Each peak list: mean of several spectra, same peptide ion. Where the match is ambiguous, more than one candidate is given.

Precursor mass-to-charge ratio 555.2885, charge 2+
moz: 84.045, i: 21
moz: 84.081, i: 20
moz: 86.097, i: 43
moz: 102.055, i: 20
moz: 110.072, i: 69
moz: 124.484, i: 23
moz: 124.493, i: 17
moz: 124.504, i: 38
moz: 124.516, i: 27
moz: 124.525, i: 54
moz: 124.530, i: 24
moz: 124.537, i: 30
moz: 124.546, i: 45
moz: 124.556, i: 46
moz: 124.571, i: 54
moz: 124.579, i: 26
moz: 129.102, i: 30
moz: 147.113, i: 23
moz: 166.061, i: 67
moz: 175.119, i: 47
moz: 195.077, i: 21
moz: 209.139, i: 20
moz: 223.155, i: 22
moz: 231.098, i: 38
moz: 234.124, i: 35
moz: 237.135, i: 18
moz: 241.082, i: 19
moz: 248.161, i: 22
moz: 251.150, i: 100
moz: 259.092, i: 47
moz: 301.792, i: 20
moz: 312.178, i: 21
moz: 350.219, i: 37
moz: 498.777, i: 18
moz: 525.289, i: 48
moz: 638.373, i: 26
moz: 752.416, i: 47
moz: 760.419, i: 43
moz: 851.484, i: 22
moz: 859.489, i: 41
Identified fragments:
110.072  imm. H
525.289  y4
752.416  y6
259.092  b2
175.119  y1
86.097  imm. L/I
231.098  a2
638.373  y5
851.484  y7
84.045  imm. E-H2O
312.178  y2
102.055  a1
241.082  b2-H2O
Sequences that fit:
1. EEVNINVHR | 99%
Molecular formula: C46H76N16O16
Intensity explained: 34%
Bonds covered: 6 of 8

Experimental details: This one is from Escherichia coli. The peptide ions were fragmented by HCD.